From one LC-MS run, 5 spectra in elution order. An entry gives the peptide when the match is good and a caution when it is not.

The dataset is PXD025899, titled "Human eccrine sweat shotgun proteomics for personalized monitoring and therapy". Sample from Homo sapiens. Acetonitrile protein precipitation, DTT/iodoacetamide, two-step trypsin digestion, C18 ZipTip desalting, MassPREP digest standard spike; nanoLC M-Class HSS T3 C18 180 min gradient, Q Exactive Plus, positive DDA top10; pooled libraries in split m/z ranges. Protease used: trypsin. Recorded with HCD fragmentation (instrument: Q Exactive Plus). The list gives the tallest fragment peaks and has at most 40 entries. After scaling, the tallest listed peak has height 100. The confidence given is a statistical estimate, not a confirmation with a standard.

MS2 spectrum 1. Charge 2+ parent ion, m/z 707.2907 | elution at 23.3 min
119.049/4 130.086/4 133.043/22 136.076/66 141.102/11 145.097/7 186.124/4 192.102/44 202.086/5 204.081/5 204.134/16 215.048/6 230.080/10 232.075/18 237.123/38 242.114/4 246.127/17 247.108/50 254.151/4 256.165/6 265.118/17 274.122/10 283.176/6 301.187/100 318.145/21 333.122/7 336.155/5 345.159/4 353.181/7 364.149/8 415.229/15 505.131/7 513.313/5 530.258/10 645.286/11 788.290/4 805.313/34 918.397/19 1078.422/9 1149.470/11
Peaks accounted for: none made
Match: unknown

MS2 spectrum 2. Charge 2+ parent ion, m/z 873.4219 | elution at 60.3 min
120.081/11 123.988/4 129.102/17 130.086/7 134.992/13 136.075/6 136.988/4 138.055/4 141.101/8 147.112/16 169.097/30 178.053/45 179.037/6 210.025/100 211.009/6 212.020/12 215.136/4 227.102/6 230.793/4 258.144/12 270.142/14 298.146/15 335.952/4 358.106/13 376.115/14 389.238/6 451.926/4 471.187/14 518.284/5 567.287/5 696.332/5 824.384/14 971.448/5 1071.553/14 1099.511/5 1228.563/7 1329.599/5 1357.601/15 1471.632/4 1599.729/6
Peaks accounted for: 147.112 is y1 | 389.238 is y3 | 518.284 is y4 | 298.146 is b2 | 567.287 is b5 | 696.332 is b6 | 824.384 is b7 | 971.448 is b8 | 1099.511 is b9 | 1228.563 is b10 | 1357.601 is b11 | 1599.729 is b13 | 129.102 is y1-H2O | 130.086 is y1-NH3 | 258.144 is y2-H2O | 1329.599 is a11 | 270.142 is int. PTA | 120.081 is imm F
Match: [+26.0157]-RDPTAEQFQEELEK (low, 60%) or none of these (low, 40%)

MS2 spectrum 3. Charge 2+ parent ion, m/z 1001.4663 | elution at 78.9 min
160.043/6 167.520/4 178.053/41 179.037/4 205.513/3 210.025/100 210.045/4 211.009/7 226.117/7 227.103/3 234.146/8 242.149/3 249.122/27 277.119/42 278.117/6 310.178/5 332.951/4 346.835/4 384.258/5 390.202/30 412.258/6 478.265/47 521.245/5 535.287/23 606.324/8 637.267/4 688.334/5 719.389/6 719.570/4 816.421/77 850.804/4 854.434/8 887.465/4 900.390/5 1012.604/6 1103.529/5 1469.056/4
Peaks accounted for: 310.178 is y2 | 535.287 is y4 | 816.421 is y7 | 887.465 is y8 | 1103.529 is y10 | 277.119 is b2 | 390.202 is b3 | 521.245 is b4 | 249.122 is a2 | 226.117 is int. PQ
Match: [+26.0157]-SYLMTNYESAPPSPQYK (high, 85%) or none of these (very low, 15%)

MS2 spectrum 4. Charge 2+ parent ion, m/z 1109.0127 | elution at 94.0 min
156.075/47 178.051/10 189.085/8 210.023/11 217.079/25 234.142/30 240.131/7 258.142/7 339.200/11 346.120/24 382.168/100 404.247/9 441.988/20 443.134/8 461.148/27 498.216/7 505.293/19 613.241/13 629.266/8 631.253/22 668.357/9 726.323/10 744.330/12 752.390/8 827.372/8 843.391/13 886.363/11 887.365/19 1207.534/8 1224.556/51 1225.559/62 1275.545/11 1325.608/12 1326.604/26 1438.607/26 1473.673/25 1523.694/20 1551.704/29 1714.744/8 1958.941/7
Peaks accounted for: 156.075 is y1 | 382.168 is y3 | 886.363 is y8 | 1224.556 is y11 | 1325.608 is y12 | 258.142 is b3 | 631.253 is b6 | 744.330 is b7 | 1207.534 is y11-NH3 | 240.131 is b3-H2O | 498.216 is b5-H2O | 613.241 is b6-H2O | 726.323 is b7-H2O | 339.200 is int. PLQ | 346.120 is int. SEE | 461.148 is int. SEED | 887.365 is y8 M+1 | 1225.559 is y11 M+1 | 1326.604 is y12 M+1
Match: GLSEEDIFTPLQTGSC[+57.0215]VPEH as its M+1 isotope (high, 90%)

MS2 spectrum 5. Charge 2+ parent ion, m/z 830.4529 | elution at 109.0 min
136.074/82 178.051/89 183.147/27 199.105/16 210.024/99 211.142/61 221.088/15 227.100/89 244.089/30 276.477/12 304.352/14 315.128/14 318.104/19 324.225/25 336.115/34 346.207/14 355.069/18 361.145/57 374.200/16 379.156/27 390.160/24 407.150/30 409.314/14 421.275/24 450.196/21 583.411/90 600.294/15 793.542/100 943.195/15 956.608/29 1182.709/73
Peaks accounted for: 583.411 is y5 | 793.542 is y7 | 956.608 is y8 | 1182.709 is y10 | 244.089 is b3 | 407.150 is b4 | 379.156 is a4 | 324.225 is int. LPL | 336.115 is int. DGY | 374.200 is int. YPL | 390.160 is int. PEY | 421.275 is int. PLPL | 600.294 is int. PEYPL | 136.074 is imm Y
Match: ADGYAPEYPLPLIIK (high, 90%)